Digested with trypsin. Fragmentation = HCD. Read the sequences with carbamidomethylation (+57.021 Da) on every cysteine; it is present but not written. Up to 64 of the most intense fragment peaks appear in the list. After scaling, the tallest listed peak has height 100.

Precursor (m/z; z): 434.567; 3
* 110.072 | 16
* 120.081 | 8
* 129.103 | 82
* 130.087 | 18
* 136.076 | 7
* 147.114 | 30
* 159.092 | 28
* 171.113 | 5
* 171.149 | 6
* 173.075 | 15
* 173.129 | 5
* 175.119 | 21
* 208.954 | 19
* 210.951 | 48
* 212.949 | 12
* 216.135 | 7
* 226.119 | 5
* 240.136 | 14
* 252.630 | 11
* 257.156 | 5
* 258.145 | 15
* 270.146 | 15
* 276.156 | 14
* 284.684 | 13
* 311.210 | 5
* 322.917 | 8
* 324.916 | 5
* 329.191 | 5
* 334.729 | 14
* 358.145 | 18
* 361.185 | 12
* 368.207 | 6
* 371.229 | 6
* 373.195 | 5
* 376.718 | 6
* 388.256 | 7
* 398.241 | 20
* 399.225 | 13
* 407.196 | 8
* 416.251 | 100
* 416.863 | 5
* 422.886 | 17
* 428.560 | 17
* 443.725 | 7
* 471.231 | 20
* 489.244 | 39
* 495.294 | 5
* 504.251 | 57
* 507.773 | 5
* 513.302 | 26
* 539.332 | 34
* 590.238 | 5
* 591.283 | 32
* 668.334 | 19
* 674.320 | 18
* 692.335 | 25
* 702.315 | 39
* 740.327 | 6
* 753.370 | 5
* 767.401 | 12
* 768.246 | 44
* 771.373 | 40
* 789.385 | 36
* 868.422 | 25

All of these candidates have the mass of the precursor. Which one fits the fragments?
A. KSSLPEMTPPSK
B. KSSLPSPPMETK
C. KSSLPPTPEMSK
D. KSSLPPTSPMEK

Candidate D, KSSLPPTSPMEK. The matched b and y ions number 7 for A, 7 for B, 9 for C and 13 for D.

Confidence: high
Ions assigned: y1-H2O = 129.103, y1-NH3 = 130.087, y1 = 147.114, b2 = 216.135, y4(2+) = 252.630, b5(2+) = 257.156, y2-H2O = 258.145, y2 = 276.156, int(PME) = 358.145, a4 = 388.256, b4-H2O = 398.241, b4-NH3 = 399.225, y3 = 407.196, b4 = 416.251, prec-H2O(3+) = 428.560, y8(2+) = 443.725, b5-H2O = 495.294, y4 = 504.251, b5 = 513.302, y5 = 591.283, y6-H2O = 674.320, y6 = 692.335, y7-H2O = 771.373, y7 = 789.385, y8-H2O = 868.422